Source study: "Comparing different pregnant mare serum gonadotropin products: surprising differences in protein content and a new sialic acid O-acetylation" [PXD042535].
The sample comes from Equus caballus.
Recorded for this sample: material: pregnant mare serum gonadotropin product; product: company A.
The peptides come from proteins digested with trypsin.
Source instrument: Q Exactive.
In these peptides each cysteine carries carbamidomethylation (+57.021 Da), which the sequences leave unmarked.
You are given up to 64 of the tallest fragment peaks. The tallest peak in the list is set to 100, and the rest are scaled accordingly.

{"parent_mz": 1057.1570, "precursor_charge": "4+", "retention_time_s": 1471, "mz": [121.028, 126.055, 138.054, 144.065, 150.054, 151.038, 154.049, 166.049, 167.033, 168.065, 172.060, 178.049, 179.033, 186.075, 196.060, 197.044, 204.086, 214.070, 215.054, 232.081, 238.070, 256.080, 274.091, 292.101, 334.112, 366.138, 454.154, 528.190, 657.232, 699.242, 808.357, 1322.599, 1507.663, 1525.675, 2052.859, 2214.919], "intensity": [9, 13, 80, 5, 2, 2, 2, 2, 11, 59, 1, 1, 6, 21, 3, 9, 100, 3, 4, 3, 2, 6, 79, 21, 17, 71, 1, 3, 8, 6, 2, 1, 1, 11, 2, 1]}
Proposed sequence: no confident match
Observed mass: 4224.599 Da